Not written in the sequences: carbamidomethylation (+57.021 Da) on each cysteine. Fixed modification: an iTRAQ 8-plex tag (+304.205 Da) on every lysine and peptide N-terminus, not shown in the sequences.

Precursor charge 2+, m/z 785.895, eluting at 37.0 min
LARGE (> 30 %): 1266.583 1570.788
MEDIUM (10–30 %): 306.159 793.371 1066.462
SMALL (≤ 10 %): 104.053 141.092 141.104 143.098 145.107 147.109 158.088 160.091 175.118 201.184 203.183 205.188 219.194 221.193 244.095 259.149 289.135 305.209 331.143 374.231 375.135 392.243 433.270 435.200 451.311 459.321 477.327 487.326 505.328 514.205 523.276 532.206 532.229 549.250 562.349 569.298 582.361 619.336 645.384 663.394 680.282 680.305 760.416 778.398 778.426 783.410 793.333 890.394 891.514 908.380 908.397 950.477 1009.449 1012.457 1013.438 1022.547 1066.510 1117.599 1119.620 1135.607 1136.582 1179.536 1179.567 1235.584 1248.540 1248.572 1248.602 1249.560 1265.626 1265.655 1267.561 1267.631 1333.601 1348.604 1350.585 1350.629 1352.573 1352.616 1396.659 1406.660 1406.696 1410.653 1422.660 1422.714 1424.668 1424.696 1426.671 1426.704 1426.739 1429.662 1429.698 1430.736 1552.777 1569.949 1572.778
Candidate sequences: {"SLGTDLMNEMR": "99%"}
Elemental formula: C57[13C]7H111N18[15N]O22S2 | Theoretical neutral mass: 1569.7798 Da | Explained intensity: 53% | Bonds covered: 10 of 10 | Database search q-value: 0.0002 | Order not fixed by the main ion series: none
Marked peaks: M immonium 104.053, y1 175.118, y2-17 289.135, tag ion 305.209, y2 306.159, b1 392.243, y3 435.200, a2 477.327, b2-18 487.326, b2 505.328, y4 549.250, b3 562.349, b4-18 645.384, b4 663.394, y5 680.282, b5-18 760.416, b5 778.426, y6 793.371, y7-18 890.394, b6 891.514, y7 908.397, y8 1009.449, b7 1022.547, y9 1066.462, b8 1136.582, y10 1179.536, b9-17 1248.602, b9 1265.626, b10 1396.659, precursor 1570.788

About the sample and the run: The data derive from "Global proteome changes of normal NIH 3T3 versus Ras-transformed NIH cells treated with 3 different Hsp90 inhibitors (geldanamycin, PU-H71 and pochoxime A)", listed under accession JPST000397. organism=Mus musculus. An isogenic pair of normal and Ras-transformed NIH-3T3 mouse fibroblasts was used to test how three chemically different Hsp90 inhibitors (geldanamycin, PU-H71, pochoxime A) change the proteome, and whether transformed cells are more sensitive. Cells were treated at IC25 doses or with DMSO for 24 h, and the eight conditions were multiplexed with iTRAQ 8-plex in three biological experiments, each fractionated before LC-MS/MS. Sample conditions: material: cultured fibroblast cells; time: 24 h treatment; medium: DMEM with 10% fetal bovine serum; mixed in run: normal NIH-3T3 and Ras-transformed NIH-3T3 cells treated with vehicle (DMSO), geldanamycin, PU-H71 or pochoxime A. Enzyme: trypsin. The instrument used was TripleTOF 5600.